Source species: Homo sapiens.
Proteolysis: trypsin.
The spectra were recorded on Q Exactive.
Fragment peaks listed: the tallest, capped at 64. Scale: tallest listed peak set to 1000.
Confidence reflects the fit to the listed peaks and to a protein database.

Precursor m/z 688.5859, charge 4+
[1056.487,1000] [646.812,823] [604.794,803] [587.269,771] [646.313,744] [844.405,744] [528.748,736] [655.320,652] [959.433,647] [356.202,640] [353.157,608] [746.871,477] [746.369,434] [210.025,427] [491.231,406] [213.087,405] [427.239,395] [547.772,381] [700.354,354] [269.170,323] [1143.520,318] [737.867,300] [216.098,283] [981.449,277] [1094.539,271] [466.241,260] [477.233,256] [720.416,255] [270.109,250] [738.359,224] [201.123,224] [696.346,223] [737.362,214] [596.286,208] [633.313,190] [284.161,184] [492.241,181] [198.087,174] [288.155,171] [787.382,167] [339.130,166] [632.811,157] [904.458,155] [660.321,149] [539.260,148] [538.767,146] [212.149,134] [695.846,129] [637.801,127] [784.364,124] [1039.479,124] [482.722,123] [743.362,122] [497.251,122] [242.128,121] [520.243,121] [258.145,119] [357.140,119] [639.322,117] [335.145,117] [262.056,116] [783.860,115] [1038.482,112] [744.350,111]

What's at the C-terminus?
Lysine [K].

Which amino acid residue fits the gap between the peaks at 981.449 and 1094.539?
The residue mass of leucine or isoleucine (L/I) is 113.084, which matches the gap of 113.090.

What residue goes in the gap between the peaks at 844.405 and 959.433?
The gap equals 115.028 and corresponds to aspartate (D), which has a residue mass of 115.027.

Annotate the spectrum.
m/z 212.149: y2
m/z 269.170: y3
m/z 356.202: y4
m/z 427.239: y5
m/z 587.269: y6
m/z 700.354: y7
m/z 787.382: y8
m/z 844.405: y9
m/z 959.433: y10
m/z 1056.487: y11
m/z 528.748: y11++
m/z 1143.520: y12
m/z 216.098: b2
m/z 353.157: b3
m/z 466.241: b4
m/z 660.321: b6
m/z 981.449: b9
m/z 491.231: b9++
m/z 1094.539: b10
m/z 547.772: b10++
m/z 604.794: b11++
m/z 655.320: b12++
m/z 1038.482: y11-H2O
m/z 198.087: b2-H2O
m/z 335.145: b3-H2O
m/z 743.362: b7-H2O
m/z 482.722: b9-NH3++
m/z 538.767: b10-H2O++
m/z 539.260: b10-NH3++
m/z 596.286: b11-NH3++
m/z 646.313: b12-H2O++
m/z 695.846: b13-H2O++
m/z 746.369: b14-H2O++
m/z 201.123: internal TV
m/z 213.087: internal PD
m/z 258.145: internal GSL
m/z 270.109: internal PDG
m/z 284.161: internal VSP
m/z 288.155: internal TVS
m/z 357.140: internal SPDG
m/z 646.812: b12-H2O++ isotope
m/z 746.871: b14-H2O++ isotope
m/z 1039.479: y11-H2O isotope

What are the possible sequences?
TNHIGHTGYLNTVTVSPDGSLC(+57.02)ASGGK(+8.01)
Probability correct: 0.99

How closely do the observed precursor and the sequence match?
Calculated m/z: 688.5866; error: -1.0 ppm.

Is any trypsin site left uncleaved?
Missed sites: 0.

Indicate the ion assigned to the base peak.
Ion: y11. m/z: 1056.487. Corresponds to the last 11 residues (PDGSLCASGGK), charge 1+.

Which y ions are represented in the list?
y2, y3, y4, y5, y6, y7, y8, y9, y10, y11 and y12.